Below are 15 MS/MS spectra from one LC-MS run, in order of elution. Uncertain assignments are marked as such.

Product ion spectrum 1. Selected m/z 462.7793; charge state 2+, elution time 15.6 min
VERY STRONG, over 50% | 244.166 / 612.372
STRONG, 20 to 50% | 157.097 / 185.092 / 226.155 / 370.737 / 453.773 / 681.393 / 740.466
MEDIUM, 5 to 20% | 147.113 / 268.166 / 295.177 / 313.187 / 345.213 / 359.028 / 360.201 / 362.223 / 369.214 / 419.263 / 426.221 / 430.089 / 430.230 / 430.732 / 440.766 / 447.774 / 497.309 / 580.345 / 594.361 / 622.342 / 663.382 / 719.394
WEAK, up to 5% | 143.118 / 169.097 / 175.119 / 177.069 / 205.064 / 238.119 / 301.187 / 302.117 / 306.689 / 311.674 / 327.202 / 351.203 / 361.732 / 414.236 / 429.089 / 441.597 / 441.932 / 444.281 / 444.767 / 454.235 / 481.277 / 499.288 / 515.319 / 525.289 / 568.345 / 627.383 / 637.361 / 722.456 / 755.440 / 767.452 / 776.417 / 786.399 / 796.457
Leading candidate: SPKPAVTPK (highly likely)
Chemical formula: C42H73N11O12 | Monoisotopic mass: 923.5440 Da
Identified fragments: 147.113 -> y1 | 244.166 -> y2 | 345.213 -> y3 | 444.281 -> y4 | 515.319 -> y5 | 612.372 -> y6 | 306.689 -> y6++ | 740.466 -> y7 | 370.737 -> y7++ | 419.263 -> y8++ | 185.092 -> b2 | 313.187 -> b3 | 481.277 -> b5 | 580.345 -> b6 | 681.393 -> b7 | 226.155 -> y2-H2O | 327.202 -> y3-H2O | 497.309 -> y5-H2O | 594.361 -> y6-H2O | 722.456 -> y7-H2O | 361.732 -> y7-H2O++ | 362.223 -> y7-NH3++ | 295.177 -> b3-H2O | 663.382 -> b7-H2O | 157.097 -> a2 | 453.773 -> p-H2O++ | 169.097 -> internal-PA | 268.166 -> internal-PAV | 369.214 -> internal-PAVT
Likely co-fragmented peptide: M(+15.99)GPPVGGHR/2 at m/z 462.23, with 175.119 -> y1 | 205.064 -> b2 | 302.117 -> b3 | 426.221 -> y4 | 525.289 -> y5 | 622.342 -> y6 | 719.394 -> y7 | 776.417 -> y8

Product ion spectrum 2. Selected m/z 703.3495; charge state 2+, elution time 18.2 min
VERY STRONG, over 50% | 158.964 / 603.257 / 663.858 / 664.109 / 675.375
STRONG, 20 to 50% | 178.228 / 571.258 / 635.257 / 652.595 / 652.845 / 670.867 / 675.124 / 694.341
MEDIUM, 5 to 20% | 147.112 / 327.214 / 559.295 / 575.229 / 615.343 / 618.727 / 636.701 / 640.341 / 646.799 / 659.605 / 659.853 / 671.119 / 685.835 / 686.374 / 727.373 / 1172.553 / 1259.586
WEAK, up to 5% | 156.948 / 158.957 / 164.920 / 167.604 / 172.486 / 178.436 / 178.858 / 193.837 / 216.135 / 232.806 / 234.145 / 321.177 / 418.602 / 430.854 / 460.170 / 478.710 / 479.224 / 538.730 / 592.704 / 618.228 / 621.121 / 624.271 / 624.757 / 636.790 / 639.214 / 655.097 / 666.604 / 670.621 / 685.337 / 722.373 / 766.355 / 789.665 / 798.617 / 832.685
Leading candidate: RAVPSESPSSSSSK (highly likely)
Chemical formula: C56H96N18O24 | Monoisotopic mass: 1404.6845 Da | Organism: Mus musculus
Identified fragments: 147.112 -> y1 | 234.145 -> y2 | 321.177 -> y3 | 766.355 -> y8 | 327.214 -> b3 | 640.341 -> b6 | 727.373 -> b7 | 1172.553 -> b12 | 1259.586 -> b13 | 216.135 -> y2-H2O | 694.341 -> p-H2O++

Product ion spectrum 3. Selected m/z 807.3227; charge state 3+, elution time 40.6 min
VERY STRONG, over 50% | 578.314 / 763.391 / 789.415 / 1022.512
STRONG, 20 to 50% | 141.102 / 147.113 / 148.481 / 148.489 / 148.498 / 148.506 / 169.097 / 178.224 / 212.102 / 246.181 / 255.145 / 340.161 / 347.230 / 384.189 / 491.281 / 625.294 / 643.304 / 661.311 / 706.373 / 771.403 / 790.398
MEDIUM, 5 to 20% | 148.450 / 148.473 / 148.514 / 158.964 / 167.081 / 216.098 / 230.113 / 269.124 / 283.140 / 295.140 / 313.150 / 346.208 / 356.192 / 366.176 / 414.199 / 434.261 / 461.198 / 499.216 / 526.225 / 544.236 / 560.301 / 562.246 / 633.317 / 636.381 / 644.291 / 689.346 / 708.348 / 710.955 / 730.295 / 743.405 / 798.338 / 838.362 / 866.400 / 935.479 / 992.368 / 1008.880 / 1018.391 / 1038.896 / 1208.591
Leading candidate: not identified

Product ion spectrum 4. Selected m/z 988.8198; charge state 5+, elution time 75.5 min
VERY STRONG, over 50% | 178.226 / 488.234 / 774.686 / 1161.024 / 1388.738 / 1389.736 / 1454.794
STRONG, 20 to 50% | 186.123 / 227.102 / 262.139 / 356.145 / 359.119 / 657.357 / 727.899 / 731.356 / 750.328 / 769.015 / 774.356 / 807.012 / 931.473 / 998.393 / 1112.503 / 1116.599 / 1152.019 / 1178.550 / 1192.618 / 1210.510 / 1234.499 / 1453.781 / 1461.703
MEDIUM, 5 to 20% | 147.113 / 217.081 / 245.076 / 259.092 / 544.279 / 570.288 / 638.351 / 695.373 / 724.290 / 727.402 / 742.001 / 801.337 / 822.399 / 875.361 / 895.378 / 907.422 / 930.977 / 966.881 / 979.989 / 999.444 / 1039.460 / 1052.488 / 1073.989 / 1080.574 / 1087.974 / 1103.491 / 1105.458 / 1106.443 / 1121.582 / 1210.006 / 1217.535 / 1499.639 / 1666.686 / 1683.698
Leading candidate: no peptide assigned

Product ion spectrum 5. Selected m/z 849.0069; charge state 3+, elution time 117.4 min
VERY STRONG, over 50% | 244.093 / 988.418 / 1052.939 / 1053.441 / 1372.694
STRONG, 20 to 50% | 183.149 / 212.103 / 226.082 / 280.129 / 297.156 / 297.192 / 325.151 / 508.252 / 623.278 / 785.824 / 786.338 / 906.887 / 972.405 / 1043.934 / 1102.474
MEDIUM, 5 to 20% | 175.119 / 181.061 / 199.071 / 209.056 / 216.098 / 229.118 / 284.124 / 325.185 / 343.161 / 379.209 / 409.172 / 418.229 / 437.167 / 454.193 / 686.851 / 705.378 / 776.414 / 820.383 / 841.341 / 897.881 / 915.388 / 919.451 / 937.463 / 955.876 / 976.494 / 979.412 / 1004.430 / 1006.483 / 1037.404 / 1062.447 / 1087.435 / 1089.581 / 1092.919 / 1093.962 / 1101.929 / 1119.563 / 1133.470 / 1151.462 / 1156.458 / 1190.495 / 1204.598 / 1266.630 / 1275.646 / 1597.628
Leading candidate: unknown

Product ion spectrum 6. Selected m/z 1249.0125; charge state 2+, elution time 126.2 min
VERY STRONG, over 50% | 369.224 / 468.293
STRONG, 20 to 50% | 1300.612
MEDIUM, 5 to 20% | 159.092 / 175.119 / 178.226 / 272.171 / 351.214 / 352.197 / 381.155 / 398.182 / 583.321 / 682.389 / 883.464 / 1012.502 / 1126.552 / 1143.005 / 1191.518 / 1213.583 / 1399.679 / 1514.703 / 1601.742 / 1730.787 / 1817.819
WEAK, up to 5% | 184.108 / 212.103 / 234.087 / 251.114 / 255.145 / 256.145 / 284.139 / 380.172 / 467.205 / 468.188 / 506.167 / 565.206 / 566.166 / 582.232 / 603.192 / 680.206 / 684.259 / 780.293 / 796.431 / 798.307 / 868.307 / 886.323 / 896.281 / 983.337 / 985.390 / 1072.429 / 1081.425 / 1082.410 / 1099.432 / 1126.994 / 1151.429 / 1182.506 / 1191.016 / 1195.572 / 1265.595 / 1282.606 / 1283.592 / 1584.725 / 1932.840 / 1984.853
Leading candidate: unidentified

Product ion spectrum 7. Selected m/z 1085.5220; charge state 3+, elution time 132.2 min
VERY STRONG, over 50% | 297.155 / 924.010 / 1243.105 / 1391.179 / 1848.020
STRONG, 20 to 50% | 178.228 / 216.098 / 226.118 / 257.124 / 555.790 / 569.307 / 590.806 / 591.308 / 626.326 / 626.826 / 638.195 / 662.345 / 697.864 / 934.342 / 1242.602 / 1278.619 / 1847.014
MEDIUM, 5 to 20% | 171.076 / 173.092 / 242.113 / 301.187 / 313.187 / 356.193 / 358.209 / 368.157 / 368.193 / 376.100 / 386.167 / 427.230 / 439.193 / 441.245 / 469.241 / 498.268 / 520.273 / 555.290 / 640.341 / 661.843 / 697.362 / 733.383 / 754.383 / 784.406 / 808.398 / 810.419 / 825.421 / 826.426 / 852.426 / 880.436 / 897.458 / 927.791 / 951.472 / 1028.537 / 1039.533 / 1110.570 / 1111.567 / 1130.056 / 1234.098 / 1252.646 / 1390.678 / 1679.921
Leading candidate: SQSTAPQAPEC(+45.99)FDPAGPAGLVRPTSGLSQGPGK (about even)
Identified fragments: 301.187 -> y3 | 358.209 -> y4 | 1028.537 -> y11 | 1847.014 -> y20 | 924.010 -> y20++ | 1242.602 -> y25++ | 1390.678 -> y28++ | 216.098 -> b2 | 469.241 -> y5-NH3 | 555.290 -> y6-H2O | 1234.098 -> y25-NH3++ | 386.167 -> b4-H2O | 1848.020 -> y20 isotope

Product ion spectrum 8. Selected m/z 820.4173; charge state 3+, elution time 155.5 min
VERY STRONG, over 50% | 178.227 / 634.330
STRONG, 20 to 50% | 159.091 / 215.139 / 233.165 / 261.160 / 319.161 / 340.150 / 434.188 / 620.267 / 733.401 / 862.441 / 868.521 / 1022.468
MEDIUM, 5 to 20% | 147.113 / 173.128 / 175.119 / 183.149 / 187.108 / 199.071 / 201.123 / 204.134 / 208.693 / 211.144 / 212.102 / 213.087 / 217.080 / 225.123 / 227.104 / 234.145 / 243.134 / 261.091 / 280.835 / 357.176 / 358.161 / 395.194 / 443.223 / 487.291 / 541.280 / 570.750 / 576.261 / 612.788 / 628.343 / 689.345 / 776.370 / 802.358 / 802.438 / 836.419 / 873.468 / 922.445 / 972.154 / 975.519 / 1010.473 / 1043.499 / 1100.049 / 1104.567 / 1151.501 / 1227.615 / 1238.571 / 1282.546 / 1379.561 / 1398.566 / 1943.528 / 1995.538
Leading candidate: FILTQLHQDMQELEVPQAYR (highly likely)
Chemical formula: C110H171N29O33S | Monoisotopic mass: 2458.2315 Da | Organism: Mus musculus
Identified fragments: 175.119 -> y1 | 634.330 -> y5 | 733.401 -> y6 | 862.441 -> y7 | 975.519 -> y8 | 1104.567 -> y9 | 1043.499 -> y17++ | 1100.049 -> y18++ | 261.160 -> b2 | 1227.615 -> b10 | 233.165 -> a2

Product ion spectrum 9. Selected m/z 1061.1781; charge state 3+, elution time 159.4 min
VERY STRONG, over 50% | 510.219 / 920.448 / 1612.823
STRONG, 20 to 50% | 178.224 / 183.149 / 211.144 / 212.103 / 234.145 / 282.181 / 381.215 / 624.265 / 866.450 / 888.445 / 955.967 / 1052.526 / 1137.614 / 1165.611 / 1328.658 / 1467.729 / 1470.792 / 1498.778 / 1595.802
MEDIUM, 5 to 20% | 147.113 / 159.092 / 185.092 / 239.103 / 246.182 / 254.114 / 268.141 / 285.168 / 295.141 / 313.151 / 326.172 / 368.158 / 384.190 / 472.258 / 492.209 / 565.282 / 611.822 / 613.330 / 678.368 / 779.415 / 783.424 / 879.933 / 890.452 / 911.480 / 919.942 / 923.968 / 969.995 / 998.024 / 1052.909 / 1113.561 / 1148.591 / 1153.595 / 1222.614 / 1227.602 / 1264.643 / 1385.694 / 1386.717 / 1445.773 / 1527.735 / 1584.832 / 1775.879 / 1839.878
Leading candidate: unassigned

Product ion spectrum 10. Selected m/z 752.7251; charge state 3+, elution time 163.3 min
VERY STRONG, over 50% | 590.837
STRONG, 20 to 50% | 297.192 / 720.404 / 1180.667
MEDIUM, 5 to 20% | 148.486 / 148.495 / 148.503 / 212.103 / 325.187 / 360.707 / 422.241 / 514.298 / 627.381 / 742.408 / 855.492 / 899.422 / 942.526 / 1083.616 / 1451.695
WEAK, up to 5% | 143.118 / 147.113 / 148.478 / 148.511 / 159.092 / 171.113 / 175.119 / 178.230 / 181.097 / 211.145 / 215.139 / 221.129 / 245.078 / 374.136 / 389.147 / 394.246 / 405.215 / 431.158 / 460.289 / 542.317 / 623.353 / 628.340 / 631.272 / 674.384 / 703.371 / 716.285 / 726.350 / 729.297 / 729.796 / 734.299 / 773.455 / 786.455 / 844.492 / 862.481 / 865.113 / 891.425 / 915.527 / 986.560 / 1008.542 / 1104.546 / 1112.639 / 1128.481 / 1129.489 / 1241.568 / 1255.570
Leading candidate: unidentified

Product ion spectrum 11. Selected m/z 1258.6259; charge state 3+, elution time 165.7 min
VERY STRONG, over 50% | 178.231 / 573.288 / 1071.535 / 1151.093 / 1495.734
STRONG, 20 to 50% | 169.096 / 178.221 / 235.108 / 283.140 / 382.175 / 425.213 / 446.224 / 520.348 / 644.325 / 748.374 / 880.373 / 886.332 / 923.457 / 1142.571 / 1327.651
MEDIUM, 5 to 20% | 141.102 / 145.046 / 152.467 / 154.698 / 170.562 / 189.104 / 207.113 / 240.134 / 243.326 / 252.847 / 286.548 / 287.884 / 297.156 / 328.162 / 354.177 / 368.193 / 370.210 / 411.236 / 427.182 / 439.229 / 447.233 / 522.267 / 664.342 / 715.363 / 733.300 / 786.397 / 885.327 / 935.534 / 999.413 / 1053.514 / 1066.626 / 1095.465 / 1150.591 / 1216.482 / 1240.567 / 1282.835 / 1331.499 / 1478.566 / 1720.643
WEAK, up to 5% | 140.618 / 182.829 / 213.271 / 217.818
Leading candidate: no reliable match

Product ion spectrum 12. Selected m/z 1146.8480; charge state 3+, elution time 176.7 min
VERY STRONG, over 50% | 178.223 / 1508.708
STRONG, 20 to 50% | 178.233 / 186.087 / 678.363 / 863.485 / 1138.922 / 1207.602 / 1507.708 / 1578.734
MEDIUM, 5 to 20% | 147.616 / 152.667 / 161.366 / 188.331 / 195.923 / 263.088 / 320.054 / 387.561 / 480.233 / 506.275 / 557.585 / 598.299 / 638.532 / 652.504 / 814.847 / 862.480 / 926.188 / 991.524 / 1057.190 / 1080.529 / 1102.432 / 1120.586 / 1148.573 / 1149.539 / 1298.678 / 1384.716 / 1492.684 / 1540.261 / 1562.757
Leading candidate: LHSQEVDLASSQGDC(+45.99)LMAGNESEEALTALMSR (highly likely)
Chemical formula: C138H228N40O54S4 | Monoisotopic mass: 3437.5207 Da | Organism: Mus musculus
Identified fragments: 506.275 -> y4 | 678.363 -> y6 | 862.480 -> y8 | 991.524 -> y9 | 1207.602 -> y11 | 1507.708 -> y14 | 1578.734 -> y15 | 1080.529 -> b10 | 1149.539 -> b11-H2O | 1508.708 -> y14 isotope

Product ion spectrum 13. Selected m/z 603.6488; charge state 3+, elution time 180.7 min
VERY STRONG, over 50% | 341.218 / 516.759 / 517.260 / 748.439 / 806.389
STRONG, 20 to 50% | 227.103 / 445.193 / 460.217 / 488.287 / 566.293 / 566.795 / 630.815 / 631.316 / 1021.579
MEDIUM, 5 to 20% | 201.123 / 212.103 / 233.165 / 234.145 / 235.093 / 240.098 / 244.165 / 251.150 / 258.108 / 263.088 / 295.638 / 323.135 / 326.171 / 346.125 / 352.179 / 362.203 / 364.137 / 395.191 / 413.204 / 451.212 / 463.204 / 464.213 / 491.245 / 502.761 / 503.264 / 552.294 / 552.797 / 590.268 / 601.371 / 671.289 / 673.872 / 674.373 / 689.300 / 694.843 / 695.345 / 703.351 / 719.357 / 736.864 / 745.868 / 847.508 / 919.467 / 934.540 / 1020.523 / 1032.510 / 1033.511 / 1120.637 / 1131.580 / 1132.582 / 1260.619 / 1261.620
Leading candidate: unassigned
Seems to contain ions of: HLSDHLSELVEQTLSDLEQSK/4 at m/z 602.80, with 234.145 -> y2 | 251.150 -> b2 | 362.203 -> y3 | 491.245 -> y4 | 590.268 -> b5 | 703.351 -> b6 | 719.357 -> y6 | 806.389 -> y7 | 919.467 -> y8 | 1020.523 -> y9 | 1032.510 -> b9 | 1131.580 -> b10 | 1260.619 -> b11

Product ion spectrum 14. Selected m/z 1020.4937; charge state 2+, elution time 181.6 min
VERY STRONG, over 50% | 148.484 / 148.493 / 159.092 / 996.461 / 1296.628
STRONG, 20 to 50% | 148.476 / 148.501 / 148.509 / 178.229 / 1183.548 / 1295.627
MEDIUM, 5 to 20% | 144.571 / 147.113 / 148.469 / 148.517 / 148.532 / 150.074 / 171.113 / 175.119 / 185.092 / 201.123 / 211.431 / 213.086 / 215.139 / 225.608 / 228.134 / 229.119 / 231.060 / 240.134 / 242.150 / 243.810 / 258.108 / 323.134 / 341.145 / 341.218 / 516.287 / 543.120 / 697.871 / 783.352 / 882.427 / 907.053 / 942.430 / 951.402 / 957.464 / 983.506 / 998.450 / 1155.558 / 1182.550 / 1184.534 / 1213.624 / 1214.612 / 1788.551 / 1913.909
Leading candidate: no confident match

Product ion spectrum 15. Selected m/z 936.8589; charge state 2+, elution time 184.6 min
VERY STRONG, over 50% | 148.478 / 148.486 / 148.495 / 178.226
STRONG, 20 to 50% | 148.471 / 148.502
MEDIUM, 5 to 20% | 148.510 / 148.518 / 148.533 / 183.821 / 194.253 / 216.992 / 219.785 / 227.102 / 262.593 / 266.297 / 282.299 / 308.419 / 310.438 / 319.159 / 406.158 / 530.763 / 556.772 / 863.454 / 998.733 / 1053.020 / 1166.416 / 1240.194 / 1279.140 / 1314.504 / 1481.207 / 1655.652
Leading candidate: none found

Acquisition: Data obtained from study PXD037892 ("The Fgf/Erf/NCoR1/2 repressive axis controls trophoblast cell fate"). Organism: Mus musculus. Sample details: strain: TSGFP trophoblast stem cell line; material: trophoblast stem cells; genotype: Tbl1x-3xFlag overexpression; treatment: PD0325901; dose: 3 µM; extract: anti-FLAG co-immunoprecipitation of nuclear extract, on-bead digest; method: Orbitrap Fusion Lumos. Digestion: trypsin. The experiment used HCD for fragmentation.